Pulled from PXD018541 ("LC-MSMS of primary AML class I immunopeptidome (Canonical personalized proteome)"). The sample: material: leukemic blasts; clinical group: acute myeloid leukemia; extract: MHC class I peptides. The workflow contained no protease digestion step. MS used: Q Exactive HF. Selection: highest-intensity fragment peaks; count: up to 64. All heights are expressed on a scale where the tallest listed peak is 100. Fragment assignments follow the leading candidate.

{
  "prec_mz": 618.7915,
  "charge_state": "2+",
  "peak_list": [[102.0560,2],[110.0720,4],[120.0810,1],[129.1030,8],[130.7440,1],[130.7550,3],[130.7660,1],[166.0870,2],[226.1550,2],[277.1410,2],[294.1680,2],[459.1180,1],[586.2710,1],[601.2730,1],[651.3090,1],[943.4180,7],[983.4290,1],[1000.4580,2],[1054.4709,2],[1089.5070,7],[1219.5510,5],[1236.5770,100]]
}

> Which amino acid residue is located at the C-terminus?
The residue is phenylalanine (F).

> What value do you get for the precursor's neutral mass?
1235.568 Da, obtained as 2 × (m/z − 1.00728).

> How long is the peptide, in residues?
Length: 9 residues.

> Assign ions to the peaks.
1236.5770 -> p | 943.4180 -> y7 | 110.0720 -> H immonium | 1054.4709 -> b8-NH3 | 1000.4580 -> b7 | 277.1410 -> b2-NH3 | 102.0560 -> E immonium | 166.0870 -> y1 | 294.1680 -> b2 | 120.0810 -> F immonium | 651.3090 -> y5 | 586.2710 -> b4 | 983.4290 -> b7-NH3

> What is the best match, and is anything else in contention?
HRYEREEAF
Probability: 99%

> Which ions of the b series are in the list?
b2, b4 and b7.

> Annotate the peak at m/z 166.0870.
That peak, m/z 166.0870, is y1: the last residue (F), charge 1+.

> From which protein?
Ubiquitin carboxyl-terminal hydrolase 24 (USP24, Q9UPU5), residues 1817 to 1825.

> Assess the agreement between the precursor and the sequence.
Calculation gives m/z 618.7914, hence an error of +0.1 ppm.